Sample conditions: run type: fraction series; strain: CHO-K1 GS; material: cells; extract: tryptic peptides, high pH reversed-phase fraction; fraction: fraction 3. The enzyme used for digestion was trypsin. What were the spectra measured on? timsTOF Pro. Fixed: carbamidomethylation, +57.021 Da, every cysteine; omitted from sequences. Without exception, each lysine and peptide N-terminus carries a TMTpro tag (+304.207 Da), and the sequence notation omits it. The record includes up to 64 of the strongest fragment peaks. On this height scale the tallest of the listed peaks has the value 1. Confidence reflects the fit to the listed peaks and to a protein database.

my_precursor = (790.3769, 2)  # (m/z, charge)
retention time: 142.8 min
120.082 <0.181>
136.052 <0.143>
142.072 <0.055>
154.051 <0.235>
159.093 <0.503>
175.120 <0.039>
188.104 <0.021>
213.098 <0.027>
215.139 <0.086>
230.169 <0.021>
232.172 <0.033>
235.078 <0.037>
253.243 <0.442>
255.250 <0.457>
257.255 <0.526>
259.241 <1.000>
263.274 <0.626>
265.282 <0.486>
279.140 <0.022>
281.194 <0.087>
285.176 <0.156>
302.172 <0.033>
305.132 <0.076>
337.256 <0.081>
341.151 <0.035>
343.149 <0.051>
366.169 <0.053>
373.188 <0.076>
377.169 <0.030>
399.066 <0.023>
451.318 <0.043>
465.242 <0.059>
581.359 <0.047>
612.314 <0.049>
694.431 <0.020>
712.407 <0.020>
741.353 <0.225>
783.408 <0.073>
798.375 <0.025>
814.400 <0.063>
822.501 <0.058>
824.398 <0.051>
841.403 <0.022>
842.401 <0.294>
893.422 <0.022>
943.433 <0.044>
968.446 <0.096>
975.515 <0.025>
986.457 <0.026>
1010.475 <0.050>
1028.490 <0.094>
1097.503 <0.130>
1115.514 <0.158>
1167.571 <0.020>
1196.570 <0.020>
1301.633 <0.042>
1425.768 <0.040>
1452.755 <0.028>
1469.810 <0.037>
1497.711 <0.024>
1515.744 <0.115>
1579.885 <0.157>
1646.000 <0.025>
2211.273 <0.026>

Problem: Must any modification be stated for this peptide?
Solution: Yes. To report: oxidation on M9.

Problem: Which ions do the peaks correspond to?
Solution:
- imm. F, 120.082
- imm. W, 159.093
- y2-CH4SO, 215.139
- y2, 279.140
- y3-CH4SO, 302.172
- y3, 366.169
- int WSV, 373.188
- b1, 465.242
- b2, 612.314
- b3, 741.353
- b4-H2O, 824.398
- b4, 842.401
- y8, 968.446
- b5-H2O, 1010.475
- b5, 1028.490
- b6-H2O, 1097.503
- b6, 1115.514
- b7-H2O, 1196.570
- b8, 1301.633

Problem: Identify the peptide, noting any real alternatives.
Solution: CFETWSVSM[+15.9949]I
Posterior probability: 99%